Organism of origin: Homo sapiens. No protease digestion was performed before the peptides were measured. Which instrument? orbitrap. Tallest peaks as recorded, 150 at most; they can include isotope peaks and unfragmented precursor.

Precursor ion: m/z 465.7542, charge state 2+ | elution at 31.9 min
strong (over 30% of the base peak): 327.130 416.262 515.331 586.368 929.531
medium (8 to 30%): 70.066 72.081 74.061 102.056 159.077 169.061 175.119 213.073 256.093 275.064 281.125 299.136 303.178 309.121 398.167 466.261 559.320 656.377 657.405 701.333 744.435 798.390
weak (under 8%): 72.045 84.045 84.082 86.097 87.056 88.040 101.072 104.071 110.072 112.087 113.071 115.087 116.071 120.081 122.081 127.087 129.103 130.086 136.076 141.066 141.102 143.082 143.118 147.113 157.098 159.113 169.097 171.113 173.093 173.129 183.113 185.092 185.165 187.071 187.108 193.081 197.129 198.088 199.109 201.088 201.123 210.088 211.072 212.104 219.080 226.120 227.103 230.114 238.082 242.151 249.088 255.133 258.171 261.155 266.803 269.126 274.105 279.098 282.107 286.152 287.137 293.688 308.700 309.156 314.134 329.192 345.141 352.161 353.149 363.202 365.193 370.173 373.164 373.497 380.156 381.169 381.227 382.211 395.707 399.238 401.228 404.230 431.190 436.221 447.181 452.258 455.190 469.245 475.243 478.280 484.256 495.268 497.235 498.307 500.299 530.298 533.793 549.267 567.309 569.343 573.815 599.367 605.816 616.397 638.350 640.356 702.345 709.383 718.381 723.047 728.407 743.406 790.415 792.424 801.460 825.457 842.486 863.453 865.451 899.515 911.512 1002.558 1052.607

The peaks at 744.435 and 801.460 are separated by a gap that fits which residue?
Measured gap 57.025 versus residue mass 57.021: a match to glycine (G).

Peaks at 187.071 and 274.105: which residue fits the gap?
Between the peaks lies a gap of 87.034, matching serine (S), for which the residue mass is 87.032.

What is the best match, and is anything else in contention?
EGSAAVLQR
Certainty: 99%

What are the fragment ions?
515.33 → y4
586.37 → y5
416.26 → y3
327.13 → b4-H2O
398.17 → b5-H2O
175.12 → y1
657.41 → y6
303.18 → y2
256.09 → b3-H2O
744.44 → y7
159.08 → a2
72.08 → Imm-V
102.06 → a1
169.06 → b2-H2O
187.07 → b2
801.46 → y8
86.10 → Imm-L/I
286.15 → y2-NH3
84.05 → Imm-E-H2O
171.11 → AV internal
274.11 → b3
399.24 → y3-NH3
498.31 → y4-NH3
497.24 → b6-H2O
143.12 → AV-CO internal
242.15 → LQ internal
230.11 → SAA internal
112.09 → Imm-R-NH3
143.08 → AA internal
212.10 → SAA-H2O internal
115.09 → AA-CO internal
101.07 → Imm-Q
569.34 → y5-NH3
258.17 → y4²⁺
287.14 → GSAA internal
345.14 → b4
293.69 → y5²⁺

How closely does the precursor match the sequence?
With a calculated m/z of 465.7538, the error comes to +0.9 ppm.

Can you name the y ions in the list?
y1, y2, y3, y4, y5, y6, y7 and y8.

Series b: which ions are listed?
b2, b3 and b4.